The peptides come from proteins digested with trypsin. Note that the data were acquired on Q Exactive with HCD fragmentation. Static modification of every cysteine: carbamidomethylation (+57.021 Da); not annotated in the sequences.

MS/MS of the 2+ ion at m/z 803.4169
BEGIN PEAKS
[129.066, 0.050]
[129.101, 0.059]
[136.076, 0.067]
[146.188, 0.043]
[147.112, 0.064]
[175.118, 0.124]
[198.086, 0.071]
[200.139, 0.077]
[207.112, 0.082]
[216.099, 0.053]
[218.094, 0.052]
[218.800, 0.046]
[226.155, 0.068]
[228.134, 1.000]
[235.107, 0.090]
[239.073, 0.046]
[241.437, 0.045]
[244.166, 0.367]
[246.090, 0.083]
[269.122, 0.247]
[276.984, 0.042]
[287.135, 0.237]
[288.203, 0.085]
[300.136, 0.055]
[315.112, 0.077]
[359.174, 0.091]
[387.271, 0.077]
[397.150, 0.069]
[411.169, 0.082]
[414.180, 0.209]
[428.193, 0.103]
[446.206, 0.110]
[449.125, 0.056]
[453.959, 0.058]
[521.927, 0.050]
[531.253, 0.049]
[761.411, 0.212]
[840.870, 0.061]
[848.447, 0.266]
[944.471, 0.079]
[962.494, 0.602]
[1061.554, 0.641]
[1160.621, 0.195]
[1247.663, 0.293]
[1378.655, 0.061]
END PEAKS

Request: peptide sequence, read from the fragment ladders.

The precursor, m/z 803.4169 with charge state 2+, has neutral mass 1604.819 Da.

In the y series, reading runs from the C-terminus and begins at water plus a proton (19.018):
y1 175.118: +156.100 = R
y2 288.203: +113.085 = L/I
y3 387.271: +99.068 = V
y 761.411: +374.140 = residues left unassigned
y 848.447: +87.036 = S
y 962.494: +114.047 = N
y 1061.554: +99.060 = V
y 1160.621: +99.067 = V
y 1247.663: +87.042 = S
The whole peptide (MH+) lies 358.16 above the last y ion, matching residues left unassigned

b series (read from the N-terminus; start 1.007, a proton):
b2 228.134: +227.127 = a gap consistent with A + R, or L/I + N, or Q + V
b3 359.174: +131.040 = M
b4 446.206: +87.032 = S

So far the sequence reads [gap 227.127]MSVVNS[gap 374.140]VLR, with masses in place of the unread parts. Any L could be I.

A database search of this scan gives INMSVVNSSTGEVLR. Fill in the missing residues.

Gap 227.127 -> IN (227.127)
Gap 374.140 -> STGE (374.144)
Peptide mass: 1604.819 Da (calculated).

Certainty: 99%
Peak labels:
y1 175.118
y2 288.203
y3 387.271
y7 761.411
y8 848.447
y9 962.494
y10 1061.554
y11 1160.621
y12 1247.663
b2 228.134
b3 359.174
b4 446.206
y9-H2O 944.471
b4-H2O 428.193
a2 200.139
int. NM-CO 218.094
int. NM 246.090